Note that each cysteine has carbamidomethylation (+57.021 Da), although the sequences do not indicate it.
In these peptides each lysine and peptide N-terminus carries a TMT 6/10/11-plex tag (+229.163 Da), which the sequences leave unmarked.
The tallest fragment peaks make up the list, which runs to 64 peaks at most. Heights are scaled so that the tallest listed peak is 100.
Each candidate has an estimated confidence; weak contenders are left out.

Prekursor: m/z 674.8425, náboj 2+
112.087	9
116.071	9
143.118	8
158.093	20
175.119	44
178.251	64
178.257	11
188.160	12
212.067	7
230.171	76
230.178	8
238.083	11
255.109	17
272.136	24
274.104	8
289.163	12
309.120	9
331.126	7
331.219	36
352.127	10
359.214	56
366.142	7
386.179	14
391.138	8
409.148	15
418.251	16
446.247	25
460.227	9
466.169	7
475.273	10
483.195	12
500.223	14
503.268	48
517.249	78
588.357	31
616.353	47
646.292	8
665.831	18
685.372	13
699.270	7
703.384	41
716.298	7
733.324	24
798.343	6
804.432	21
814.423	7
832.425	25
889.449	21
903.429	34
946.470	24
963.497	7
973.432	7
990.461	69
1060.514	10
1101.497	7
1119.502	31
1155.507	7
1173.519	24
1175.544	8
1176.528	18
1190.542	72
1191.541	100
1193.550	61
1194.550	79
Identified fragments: 175.119 (y1+ +R) | 289.163 (y2+ +N) | 460.227 (y4+ +GN) | 517.249 (y5+ +G) | 646.292 (y6+ +E) | 733.324 (y7+ +S) | 903.429 (y9+ +GL) | 990.461 (y10+ +S) | 359.214 (b1+ +E) | 446.247 (b2+ +S) | 503.268 (b3+ +G) | 616.353 (b4+ +L) | 703.384 (b5+ +S) | 832.425 (b6+ +E) | 889.449 (b7+ +G) | 946.470 (b8+ +G) | 1060.514 (b9+ +N) | 158.093 (y1-NH3+) | 272.136 (y2-NH3+) | 386.179 (y3-NH3+) | 500.223 (y5-NH3+) | 716.298 (y7-NH3+) | 973.432 (y10-NH3+) | 685.372 (b5-H2O+) | 814.423 (b6-H2O+) | 331.219 (a1+) | 418.251 (a2+) | 475.273 (a3+) | 588.357 (a4+) | 804.432 (a6+) | 665.831 (precursor-H2O++) | 274.104 (SEG internal) | 331.126 (SEGG internal) | 112.087 (immonium R-NH3) | 230.171 (intact tag)
Leading candidate: ESGLSEGGNNR (almost certain)
Monoisotopic mass: 1347.6582 Da
Mass error: +9.1 ppm
Matched intensity: 59%
Bond coverage: 10 of 10
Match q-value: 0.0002
From protein: Transcriptional regulator, CdaR (Dhaf_0545, B8FUW6)
Residues: 54-64
Residues the ladder does not order: none

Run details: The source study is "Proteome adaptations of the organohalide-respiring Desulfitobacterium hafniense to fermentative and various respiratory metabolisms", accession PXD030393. Sample origin: Desulfitobacterium hafniense DCB-2. Sample details: strain: DCB-2; material: cells; extract: OFF-Gel peptide fraction; fraction: 02. Protease: trypsin. Instrument: Orbitrap Fusion Lumos, HCD.